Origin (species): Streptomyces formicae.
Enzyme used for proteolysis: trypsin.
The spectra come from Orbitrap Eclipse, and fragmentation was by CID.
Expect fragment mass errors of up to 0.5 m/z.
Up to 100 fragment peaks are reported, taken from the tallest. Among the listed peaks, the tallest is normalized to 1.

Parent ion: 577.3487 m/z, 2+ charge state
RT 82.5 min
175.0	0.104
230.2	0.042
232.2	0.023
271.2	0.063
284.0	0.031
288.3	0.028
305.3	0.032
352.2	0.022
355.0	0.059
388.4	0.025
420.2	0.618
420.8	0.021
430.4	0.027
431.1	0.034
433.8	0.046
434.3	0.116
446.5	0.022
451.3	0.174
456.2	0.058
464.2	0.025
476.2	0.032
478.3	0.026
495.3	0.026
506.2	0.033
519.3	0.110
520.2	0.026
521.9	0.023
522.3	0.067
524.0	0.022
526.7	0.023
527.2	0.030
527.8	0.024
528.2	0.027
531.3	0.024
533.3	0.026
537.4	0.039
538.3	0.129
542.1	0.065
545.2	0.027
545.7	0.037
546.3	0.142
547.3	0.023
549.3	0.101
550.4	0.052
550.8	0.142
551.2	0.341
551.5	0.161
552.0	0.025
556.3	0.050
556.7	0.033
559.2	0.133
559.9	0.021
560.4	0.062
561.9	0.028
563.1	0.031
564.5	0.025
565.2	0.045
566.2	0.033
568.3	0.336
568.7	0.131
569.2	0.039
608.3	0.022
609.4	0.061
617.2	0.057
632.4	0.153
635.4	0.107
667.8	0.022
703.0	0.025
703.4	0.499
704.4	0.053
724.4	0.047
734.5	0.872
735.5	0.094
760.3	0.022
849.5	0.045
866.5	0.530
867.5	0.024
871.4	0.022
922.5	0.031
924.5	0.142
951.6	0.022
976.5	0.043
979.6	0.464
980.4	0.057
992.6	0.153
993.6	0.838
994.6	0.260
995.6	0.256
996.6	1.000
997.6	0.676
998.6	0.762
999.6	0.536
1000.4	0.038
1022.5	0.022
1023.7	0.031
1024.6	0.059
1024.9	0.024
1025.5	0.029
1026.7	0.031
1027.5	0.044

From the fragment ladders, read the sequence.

From precursor m/z 577.3487 and charge 2+, the neutral mass comes to 1152.683 Da.

y ladder, read from the C-terminal end, beginning with water plus a proton (19.018):
y1 175.0: +156.0 = R
y2 288.3: +113.3 = L/I
y3 451.3: +163.0 = Y
y4 522.3: +71.0 = A
y5 635.4: +113.1 = L/I
y6 734.5: +99.1 = V
MH+ exceeds the last y ion by 419.2, corresponding to D with the terminal +304.21

The b series is read from the N-terminus and starts from a proton (1.007):
b1 420.2: +419.2 = D with the terminal +304.21
b2 519.3: +99.1 = V
b3 632.4: +113.1 = L/I
b4 703.4: +71.0 = A
b5 866.5: +163.1 = Y
b6 979.6: +113.1 = L/I
MH+ less water exceeds the last b ion by 156.1, corresponding to R

The peptide in the match is (+304.21)-DVLAYLR, at 1152.683 Da by calculation. Note that the steps do not separate L from I.

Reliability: firm, 99%
Assignments:
mz,ion
734.5,y6
420.2,b1
866.5,b5
703.4,b4
979.6,b6
568.3,precursor-H2O²⁺
451.3,y3
632.4,b3
434.3,y3-NH3
519.3,b2
635.4,y5
175.0,y1
735.5,y6 isotope
522.3,y4
271.2,y2-NH3
980.4,b6 isotope
704.4,b4 isotope
288.3,y2
520.2,b2 isotope
867.5,b5 isotope